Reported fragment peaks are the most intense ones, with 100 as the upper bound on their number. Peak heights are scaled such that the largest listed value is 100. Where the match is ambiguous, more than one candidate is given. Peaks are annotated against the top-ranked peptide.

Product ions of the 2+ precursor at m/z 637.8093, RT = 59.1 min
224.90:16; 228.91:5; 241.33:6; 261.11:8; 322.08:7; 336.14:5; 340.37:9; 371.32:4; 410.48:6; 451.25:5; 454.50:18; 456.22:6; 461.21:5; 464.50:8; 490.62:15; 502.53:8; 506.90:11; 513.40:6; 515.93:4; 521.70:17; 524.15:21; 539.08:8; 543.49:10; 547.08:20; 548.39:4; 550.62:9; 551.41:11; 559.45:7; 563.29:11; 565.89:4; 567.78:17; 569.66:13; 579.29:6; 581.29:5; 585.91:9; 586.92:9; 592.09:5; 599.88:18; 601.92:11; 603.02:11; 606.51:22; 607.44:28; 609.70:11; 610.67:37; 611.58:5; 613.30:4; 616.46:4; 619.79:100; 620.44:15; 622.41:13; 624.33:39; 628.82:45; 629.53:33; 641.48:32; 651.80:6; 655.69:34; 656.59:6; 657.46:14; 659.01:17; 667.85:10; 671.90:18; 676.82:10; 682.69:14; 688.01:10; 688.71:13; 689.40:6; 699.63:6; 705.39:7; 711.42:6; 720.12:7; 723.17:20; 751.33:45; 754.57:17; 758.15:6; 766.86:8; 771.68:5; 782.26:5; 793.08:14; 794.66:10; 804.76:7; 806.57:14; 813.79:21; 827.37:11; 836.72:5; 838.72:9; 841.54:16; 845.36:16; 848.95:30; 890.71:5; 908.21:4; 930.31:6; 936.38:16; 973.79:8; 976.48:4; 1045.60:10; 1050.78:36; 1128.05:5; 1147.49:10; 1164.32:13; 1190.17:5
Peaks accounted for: {"451.25": "y3 +EFR", "1050.78": "y9", "340.37": "b3 +SHD", "454.50": "b4 +N", "624.33": "b6 +AV", "711.42": "b7 +S", "606.51": "b6-H2O", "607.44": "b6-NH3", "806.57": "b8-H2O", "628.82": "p-H2O++"}
Ranking:
1. SHDNAVSLEFR | 98%
Theoretical neutral mass: 1273.6051 Da
Residues the ladder does not order: S1-H2, A5-V6, E9-R11

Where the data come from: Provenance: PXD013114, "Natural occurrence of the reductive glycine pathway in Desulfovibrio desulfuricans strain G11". Derived from Desulfovibrio falkowii. Recorded for this sample: strain: G11 (DSM 7057); material: cells; medium: heterotrophic (acetate/H2/CO2/sulphate); time: late exponential phase. Proteins were subjected to digestion with trypsin. Mass spectrometer: LTQ Orbitrap. Fragmentation method: CID. Fragments were measured at unit resolution, so match them within 0.5 m/z.